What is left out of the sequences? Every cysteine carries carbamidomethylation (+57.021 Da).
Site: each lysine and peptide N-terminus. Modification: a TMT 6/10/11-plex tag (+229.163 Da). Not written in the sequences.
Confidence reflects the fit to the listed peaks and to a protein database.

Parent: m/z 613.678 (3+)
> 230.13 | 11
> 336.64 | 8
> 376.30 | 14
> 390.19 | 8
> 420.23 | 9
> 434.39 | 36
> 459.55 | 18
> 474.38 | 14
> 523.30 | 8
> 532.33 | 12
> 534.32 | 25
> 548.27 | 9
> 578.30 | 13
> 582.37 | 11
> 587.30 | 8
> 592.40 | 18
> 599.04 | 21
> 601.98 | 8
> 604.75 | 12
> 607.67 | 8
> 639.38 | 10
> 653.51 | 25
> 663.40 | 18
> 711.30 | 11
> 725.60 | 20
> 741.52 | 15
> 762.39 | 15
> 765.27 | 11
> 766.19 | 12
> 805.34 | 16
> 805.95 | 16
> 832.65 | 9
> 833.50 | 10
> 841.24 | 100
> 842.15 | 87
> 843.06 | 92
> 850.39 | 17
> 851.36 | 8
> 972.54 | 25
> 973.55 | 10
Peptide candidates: {"CTGYRPIVESAK": "99%"}
Mods: only the fixed ones
Calculated monoisotopic mass: 1838.0126 Da
Share of listed intensity explained: 31%
Protein: Aldehyde oxidase 3 (Aox3, G3X982)
Protein positions: 154-165
Protein's organism: Mus musculus
Measured neutral mass: 1838.012 Da
Stretches of unproven order: T2-G3, P6-I7, S10-A11
Interpreted peaks:
434.39 → b5++
534.32 → y3+
653.51 → b9++
972.54 → y7+
725.60 → y11++
663.40 → y4+
850.39 → b5-NH3+
762.39 → y5+
376.30 → y1+
711.30 → b4+
973.55 → y7+ 13C
548.27 → b3+
851.36 → b5-NH3+ 13C
607.67 → precursor-H2O+++
390.19 → b1+

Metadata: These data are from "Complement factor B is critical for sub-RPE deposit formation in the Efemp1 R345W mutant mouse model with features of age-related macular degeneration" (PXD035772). Material from Mus musculus was analysed. Cleaved with trypsin. Instrument: Orbitrap Fusion Lumos; fragmentation: CID. MS2 resolution: low (0.5 m/z tolerance).